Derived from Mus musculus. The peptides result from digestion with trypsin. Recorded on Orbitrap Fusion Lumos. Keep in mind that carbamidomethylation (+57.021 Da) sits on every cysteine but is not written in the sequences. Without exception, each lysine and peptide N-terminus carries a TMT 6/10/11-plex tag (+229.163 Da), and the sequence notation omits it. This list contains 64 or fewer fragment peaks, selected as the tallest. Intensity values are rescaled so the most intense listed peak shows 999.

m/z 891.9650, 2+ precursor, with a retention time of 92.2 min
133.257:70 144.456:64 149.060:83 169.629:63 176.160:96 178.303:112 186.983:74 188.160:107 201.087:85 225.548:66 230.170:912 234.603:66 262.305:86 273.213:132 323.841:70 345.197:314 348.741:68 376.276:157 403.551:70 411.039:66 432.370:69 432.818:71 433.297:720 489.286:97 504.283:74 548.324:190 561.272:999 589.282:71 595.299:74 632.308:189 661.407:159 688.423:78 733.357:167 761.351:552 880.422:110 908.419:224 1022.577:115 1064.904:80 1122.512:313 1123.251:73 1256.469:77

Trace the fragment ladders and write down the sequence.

Neutral mass 1781.915 Da (precursor m/z 891.9650, 2+).

y fragments, read from the C-terminus, starting with one water and one proton (19.018):
y1 376.276: +357.258 = K(+229.16)
y2 433.297: +57.021 = G
y3 548.324: +115.027 = D
y4 661.407: +113.083 = L/I
y? 1022.577: +361.170 = a gap that this step does not resolve
Last y ion to whole peptide (MH+): 760.35 = a gap that this step does not resolve

b fragments, read from the N-terminus, starting with one proton (1.007):
b1 345.197: +344.190 = D with the terminal +229.16
b3 561.272: +216.075 = a gap that may be D + T, or E + S (this step gives no order)
b4 632.308: +71.036 = A
b5 761.351: +129.043 = E
b6 908.419: +147.068 = F
b8 1122.512: +214.093 = a gap that may be D + V (this step gives no order)

Result: D[gap 216.075]AEF[gap 214.093]LDGK, incomplete where a mass is shown. L is written for L/I.

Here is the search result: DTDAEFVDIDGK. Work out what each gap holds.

216.075 = TD (calculated 216.075)
214.093 = VD (calculated 214.095)
Total: 1781.909 Da calculated, 1781.915 Da from the precursor.

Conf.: near certain
Assigned peaks:
mz,ion
561.272,b(3)
230.170,whole tag
433.297,y(2)
761.351,b(5)
345.197,b(1)
1122.512,b(8)
908.419,b(6)
548.324,y(3)
632.308,b(4)
733.357,a(5)
661.407,y(4)
376.276,y(1)
1022.577,y(7)
880.422,a(6)
201.087,internal AE